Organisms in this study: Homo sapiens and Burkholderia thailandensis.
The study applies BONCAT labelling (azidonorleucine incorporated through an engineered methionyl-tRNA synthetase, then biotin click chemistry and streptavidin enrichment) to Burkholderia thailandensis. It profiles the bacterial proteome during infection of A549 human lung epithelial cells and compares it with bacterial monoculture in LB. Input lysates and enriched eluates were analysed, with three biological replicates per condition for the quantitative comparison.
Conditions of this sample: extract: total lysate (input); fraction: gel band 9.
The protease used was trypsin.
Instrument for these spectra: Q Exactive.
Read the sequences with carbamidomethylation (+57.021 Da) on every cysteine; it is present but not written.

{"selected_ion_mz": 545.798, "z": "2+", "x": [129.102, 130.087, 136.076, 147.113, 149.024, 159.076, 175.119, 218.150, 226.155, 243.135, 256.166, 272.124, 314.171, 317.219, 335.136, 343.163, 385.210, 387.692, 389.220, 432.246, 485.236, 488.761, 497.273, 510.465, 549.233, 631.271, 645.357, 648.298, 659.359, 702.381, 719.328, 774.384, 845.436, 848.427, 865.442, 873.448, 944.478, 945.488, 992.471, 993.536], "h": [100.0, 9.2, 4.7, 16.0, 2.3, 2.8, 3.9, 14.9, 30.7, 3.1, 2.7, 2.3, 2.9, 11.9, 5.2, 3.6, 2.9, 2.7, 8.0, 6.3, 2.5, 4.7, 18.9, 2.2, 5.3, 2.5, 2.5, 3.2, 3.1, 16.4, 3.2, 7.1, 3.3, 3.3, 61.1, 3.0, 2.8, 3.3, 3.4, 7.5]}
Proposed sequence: PKYGNVDVAK
Certainty: 99%
Lower-ranked matches: none close
Modifications: none
Chemical formula: C49H79N13O15
Theoretical neutral mass: 1089.5819 Da
Explained intensity: 87%
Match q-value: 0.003
Source protein: Small ribosomal subunit protein uS7 (rpsG, Q2SU23)
Neutral mass: 1089.581 Da
Cleavage: one end was not made by the enzyme
Order taken from the database: N5-V6
Peak labels: 129.102 (y1-H2O), 130.087 (y1-NH3), 136.076 (Y immonium), 147.113 (y1), 218.150 (y2), 226.155 (b2), 314.171 (int. VDV), 317.219 (y3), 335.136 (int. YGN), 385.210 (int. VDVA), 387.692 (b7(2+)), 389.220 (b3), 432.246 (y4), 488.761 (y9-NH3(2+)), 497.273 (y9(2+)), 645.357 (y6), 659.359 (b6), 702.381 (y7), 774.384 (b7), 865.442 (y8), 873.448 (b8), 944.478 (b9), 945.488 (b9 13C), 993.536 (y9)